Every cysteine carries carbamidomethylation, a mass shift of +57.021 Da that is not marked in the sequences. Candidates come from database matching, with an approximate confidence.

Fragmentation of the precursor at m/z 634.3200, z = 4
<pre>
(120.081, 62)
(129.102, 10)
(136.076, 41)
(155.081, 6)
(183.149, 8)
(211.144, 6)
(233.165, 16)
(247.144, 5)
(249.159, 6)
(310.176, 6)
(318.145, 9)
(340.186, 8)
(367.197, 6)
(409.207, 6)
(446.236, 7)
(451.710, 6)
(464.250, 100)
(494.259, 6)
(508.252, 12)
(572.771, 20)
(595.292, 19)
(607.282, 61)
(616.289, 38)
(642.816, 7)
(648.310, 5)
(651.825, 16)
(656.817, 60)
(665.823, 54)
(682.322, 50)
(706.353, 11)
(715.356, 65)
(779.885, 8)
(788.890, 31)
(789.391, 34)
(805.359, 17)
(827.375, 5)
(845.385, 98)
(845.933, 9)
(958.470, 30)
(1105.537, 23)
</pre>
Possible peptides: {"KHTHEGDPLESVVFIYSMPGYK": "highly likely"}
Modifications: none; Mass error: +7.8 ppm; Intensity explained: 93%; Bonds covered: 14 of 21; Protein: Twinfilin-2 (TWF2, Q6IBS0); Protein positions: 242-263; Residues the ladder does not order: K1-D7, Y21-K22
Labelled peaks:
- y2, 310.18
- y3, 367.20
- y4, 464.25
- y5, 595.29
- y6, 682.32
- y7, 845.39
- y8, 958.47
- y9, 1105.54
- b7, 805.36
- b8++, 451.71
- b9++, 508.25
- b10++, 572.77
- b11++, 616.29
- b12++, 665.82
- b13++, 715.36
- b14++, 788.89
- y1-H2O, 129.10
- y4-H2O, 446.24
- y7-H2O, 827.38
- b11-H2O++, 607.28
- b12-H2O++, 656.82
- b13-H2O++, 706.35
- b14-H2O++, 779.89
- internal-PG, 155.08
- internal-PL-CO, 183.15
- internal-PL, 211.14
- internal-VF, 247.14
- internal-PGY, 318.15
- internal-PLE, 340.19
- Imm-F, 120.08
- Imm-Y, 136.08
- b14++ isotope, 789.39

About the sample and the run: Taxon: Homo sapiens. The data were collected using HCD fragmentation.